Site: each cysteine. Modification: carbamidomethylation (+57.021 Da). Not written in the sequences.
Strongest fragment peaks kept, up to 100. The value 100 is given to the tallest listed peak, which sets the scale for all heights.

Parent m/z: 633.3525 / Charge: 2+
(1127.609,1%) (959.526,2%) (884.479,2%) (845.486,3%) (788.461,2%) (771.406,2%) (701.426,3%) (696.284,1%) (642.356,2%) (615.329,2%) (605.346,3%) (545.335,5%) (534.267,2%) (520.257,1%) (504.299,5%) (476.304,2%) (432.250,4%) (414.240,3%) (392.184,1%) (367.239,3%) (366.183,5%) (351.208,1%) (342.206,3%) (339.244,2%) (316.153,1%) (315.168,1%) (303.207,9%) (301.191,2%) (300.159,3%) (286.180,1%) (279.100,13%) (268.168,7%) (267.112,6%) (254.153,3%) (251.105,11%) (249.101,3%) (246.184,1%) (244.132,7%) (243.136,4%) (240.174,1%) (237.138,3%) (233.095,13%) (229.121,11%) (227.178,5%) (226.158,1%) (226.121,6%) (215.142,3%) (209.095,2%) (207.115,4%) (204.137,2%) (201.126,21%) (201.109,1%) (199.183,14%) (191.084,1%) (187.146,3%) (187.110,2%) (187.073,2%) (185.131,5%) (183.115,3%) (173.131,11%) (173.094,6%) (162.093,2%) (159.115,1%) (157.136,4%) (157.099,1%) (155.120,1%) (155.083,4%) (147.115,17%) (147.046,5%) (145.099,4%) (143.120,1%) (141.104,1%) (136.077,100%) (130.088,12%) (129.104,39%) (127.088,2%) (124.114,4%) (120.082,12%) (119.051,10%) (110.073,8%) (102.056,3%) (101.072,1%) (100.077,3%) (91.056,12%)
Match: no peptide assigned
Observed mass: 1264.690 Da

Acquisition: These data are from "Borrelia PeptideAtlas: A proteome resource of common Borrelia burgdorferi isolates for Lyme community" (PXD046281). organism=Borreliella burgdorferi. Experimental condition: strain: B31; time: stationary phase; method: Q Exactive.